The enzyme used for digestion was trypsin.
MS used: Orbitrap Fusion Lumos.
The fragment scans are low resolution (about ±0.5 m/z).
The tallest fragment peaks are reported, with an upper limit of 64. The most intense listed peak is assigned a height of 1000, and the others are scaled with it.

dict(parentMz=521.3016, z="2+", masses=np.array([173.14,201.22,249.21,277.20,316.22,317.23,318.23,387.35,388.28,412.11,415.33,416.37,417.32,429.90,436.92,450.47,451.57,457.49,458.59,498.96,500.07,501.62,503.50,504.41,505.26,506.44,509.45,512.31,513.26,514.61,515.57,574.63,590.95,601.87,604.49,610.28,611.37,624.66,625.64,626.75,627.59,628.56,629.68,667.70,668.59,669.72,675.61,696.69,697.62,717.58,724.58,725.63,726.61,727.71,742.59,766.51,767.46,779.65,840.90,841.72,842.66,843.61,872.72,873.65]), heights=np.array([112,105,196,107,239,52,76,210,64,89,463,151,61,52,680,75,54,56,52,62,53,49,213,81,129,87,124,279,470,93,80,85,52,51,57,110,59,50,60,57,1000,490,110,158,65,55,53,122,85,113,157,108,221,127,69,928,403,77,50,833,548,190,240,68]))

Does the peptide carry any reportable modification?
No reportable modification.

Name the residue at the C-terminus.
It is lysine (K).

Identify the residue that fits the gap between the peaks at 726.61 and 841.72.
That is a gap of 115.11, so it matches aspartate (D) (residue mass 115.03).

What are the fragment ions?
173.14	a2
201.22	b2
316.22	b3
318.23	y3
387.35	a4
415.33	b4
416.37	b4 M+1
513.26	p-NH3++
625.64	b6
627.59	y6
628.56	y6 M+1
724.58	b7
726.61	y7
727.71	y7 M+1
841.72	y8
842.66	y8 M+1

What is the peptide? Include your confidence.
{"SLDVPLVGNK": "very high, 99%"}

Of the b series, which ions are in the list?
b2, b3, b4, b6 and b7.

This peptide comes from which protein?
thioredoxin-dependent peroxiredoxin (SELMODRAFT_420519, D8SC92), residues 74 to 83; the same sequence is also encoded elsewhere (other genes: 1).